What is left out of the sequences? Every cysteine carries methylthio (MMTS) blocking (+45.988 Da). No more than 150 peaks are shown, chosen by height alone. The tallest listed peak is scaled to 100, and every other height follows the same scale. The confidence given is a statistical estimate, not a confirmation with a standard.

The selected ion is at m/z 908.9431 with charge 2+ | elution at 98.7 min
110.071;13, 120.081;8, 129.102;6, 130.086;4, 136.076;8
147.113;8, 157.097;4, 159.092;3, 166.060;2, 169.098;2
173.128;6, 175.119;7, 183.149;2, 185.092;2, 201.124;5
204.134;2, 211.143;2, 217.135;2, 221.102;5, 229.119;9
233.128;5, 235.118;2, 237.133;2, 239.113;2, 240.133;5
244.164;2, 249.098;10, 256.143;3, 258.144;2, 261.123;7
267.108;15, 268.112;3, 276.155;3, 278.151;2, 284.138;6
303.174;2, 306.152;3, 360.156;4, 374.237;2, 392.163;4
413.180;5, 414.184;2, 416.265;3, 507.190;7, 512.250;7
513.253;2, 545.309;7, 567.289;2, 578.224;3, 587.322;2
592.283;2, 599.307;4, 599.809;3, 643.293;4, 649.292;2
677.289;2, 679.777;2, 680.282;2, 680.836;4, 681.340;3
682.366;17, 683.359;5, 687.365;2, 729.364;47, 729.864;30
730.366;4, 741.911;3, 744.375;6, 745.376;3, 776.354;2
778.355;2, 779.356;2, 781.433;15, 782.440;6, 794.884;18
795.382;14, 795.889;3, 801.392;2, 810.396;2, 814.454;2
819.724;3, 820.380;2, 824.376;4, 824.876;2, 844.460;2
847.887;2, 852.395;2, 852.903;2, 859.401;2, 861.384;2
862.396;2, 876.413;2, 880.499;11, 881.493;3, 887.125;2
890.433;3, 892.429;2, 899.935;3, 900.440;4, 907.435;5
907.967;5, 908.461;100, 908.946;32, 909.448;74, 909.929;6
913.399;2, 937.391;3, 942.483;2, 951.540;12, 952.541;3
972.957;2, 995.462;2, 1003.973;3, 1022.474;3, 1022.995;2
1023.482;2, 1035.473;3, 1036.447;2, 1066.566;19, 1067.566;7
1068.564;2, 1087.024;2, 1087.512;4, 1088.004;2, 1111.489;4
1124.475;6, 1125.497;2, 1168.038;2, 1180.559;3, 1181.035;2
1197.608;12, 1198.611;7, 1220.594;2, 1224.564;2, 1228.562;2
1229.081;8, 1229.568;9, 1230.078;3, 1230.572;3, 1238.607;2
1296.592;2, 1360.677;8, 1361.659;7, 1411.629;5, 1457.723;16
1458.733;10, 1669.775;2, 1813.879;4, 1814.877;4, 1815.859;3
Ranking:
1) LDMPYMDAVVHEIQR, 99%
PTMs: none
Mass error: +3.8 ppm
Explained intensity: 47%
Cleavages seen: 14 of 14
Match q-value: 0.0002
Species: Rattus norvegicus
Precursor neutral mass: 1815.872 Da
Order not shown by the fragments: none
Assignments: 175.12 is y1, 303.17 is y2, 416.27 is y3, 545.31 is y4, 682.37 is y5, 781.43 is y6, 880.50 is y7, 951.54 is y8, 1066.57 is y9, 1197.61 is y10, 599.31 is y10^2, 1360.68 is y11, 680.84 is y11^2, 1457.72 is y12, 729.36 is y12^2, 794.88 is y13^2, 852.40 is y14^2, 229.12 is b2, 360.16 is b3, 937.39 is b8, 1036.45 is b9, 201.12 is a2, 899.94 is precursor-H2O^2, 900.44 is precursor-NH3^2, 908.95 is precursor^2, 233.13 is PY-CO internal, 239.11 is HE-CO internal, 249.10 is HE-H2O internal, 261.12 is PY internal, 267.11 is HE internal, 392.16 is MPY internal, 507.19 is DMPY internal, 110.07 is immonium H, 136.08 is immonium Y, 268.11 is HE internal isotope, 599.81 is y10^2 isotope, 681.34 is y11^2 isotope, 729.86 is y12^2 isotope, 730.37 is y12^2 2nd isotope, 782.44 is y6 isotope, 795.38 is y13^2 isotope, 795.89 is y13^2 2nd isotope, 852.90 is y14^2 isotope, 952.54 is y8 isotope, 1067.57 is y9 isotope, 1068.56 is y9 2nd isotope, 1198.61 is y10 isotope, 1458.73 is y12 isotope

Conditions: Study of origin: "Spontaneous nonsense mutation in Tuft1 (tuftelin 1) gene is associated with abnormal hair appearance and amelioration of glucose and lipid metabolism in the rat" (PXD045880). Sampled organism(s): Rattus norvegicus. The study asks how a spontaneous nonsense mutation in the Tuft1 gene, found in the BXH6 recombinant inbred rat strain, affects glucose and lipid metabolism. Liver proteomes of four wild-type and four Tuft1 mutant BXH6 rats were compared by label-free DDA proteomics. Conditions of this sample: strain: BXH6 recombinant inbred; material: liver; genotype: wild type. Enzyme used for proteolysis: trypsin. Spectra from Orbitrap Exploris 480, fragmentation method HCD.